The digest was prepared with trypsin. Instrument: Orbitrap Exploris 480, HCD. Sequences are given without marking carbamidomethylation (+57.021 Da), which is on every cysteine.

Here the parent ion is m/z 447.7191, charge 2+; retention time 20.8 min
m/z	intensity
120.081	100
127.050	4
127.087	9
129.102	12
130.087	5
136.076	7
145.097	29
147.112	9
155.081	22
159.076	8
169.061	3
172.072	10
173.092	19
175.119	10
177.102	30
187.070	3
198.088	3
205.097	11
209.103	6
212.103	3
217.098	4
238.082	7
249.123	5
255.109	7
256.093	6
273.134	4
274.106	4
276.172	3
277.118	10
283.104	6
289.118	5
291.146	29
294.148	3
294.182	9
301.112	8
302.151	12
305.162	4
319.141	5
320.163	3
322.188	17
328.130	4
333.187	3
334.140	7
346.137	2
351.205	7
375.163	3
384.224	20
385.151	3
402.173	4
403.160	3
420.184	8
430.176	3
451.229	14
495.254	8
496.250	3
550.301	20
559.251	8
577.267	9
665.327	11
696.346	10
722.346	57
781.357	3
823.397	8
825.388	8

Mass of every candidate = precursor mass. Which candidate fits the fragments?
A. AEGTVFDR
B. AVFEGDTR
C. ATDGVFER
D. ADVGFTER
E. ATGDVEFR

The peptide is ATGDVEFR (E). Matched fragment ions of the b and y series: 2 for A, 4 for B, 6 for C, 3 for D and 8 for E.

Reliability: 0.99
Fragment assignments: 120.081: immonium F; 145.097: a2; 155.081: b2-H2O; 159.076: internal-TG; 173.092: b2; 175.119: y1; 212.103: b3-H2O; 249.123: internal-EF-CO; 277.118: internal-EF; 305.162: y2-NH3; 322.188: y2; 451.229: y3; 550.301: y4; 665.327: y5; 722.346: y6; 823.397: y7